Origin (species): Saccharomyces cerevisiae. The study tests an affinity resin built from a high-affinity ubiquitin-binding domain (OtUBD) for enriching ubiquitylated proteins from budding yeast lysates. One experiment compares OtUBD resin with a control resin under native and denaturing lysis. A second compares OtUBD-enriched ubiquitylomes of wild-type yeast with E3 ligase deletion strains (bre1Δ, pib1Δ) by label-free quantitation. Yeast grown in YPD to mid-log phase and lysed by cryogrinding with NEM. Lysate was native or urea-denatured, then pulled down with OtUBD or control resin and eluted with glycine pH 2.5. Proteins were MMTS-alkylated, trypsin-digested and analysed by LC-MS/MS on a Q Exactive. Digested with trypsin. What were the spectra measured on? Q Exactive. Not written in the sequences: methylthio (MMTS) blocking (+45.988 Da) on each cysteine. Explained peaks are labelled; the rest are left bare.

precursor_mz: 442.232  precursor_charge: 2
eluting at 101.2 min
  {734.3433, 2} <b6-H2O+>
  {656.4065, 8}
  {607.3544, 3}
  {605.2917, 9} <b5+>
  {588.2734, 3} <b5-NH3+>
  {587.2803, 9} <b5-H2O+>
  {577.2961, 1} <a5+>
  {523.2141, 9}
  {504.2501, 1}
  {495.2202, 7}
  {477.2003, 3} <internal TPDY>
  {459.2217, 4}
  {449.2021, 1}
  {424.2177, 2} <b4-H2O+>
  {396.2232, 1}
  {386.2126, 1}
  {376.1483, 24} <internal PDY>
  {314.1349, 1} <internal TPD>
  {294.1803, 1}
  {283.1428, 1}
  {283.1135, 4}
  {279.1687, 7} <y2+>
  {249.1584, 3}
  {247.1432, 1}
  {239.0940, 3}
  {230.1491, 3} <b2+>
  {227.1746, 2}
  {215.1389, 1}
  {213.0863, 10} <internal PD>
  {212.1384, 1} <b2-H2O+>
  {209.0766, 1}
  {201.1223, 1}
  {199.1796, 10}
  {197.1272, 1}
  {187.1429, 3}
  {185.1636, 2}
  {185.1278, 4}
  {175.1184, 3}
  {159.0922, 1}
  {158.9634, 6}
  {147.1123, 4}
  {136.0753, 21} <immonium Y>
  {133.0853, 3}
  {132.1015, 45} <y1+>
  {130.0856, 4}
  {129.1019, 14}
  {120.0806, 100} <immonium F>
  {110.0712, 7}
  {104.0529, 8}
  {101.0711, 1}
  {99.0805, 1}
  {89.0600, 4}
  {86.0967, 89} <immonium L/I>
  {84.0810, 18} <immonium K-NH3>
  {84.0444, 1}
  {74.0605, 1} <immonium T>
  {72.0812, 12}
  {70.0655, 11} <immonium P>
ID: KTPDYFL (confidence 75%)